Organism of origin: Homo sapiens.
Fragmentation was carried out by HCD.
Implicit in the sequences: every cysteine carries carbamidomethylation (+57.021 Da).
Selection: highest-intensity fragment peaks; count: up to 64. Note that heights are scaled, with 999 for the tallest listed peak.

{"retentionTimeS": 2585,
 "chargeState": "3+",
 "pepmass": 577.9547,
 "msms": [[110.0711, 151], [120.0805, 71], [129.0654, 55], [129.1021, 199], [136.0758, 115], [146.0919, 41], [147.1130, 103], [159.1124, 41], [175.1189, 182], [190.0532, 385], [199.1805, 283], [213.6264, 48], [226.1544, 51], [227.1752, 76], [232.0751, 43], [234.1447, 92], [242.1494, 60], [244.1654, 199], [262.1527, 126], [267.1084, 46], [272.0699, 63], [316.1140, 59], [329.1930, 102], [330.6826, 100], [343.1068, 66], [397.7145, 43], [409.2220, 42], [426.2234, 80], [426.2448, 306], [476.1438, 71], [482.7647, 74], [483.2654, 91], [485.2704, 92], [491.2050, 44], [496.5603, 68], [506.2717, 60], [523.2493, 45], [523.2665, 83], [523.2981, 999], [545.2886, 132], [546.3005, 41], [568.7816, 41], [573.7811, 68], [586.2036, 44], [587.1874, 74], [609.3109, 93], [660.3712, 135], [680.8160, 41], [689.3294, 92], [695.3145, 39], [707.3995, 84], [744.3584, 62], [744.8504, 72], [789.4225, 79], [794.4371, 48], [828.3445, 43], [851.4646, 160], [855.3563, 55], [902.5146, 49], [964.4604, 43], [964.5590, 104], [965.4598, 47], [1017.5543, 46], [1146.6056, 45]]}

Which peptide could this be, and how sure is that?
  ILQCAEDIEHPPPGR, 0.99

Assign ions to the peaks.
110.07: imm H; 175.12: y(1); 199.18: a(2); 213.63: y(4)++; 227.18: b(2); 262.15: y(5)++; 316.11: int. AED; 329.19: y(3); 330.68: y(6)++; 409.22: y(4)-NH3; 426.24: y(4); 476.14: int. CAED; 506.27: y(5)-NH3; 523.30: y(5); 573.78: y(10)++

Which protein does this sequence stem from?
Transgelin-3 (TAGLN3, Q9UI15), residues 35 to 49.

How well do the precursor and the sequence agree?
Calc. m/z 577.9543, error +0.7 ppm.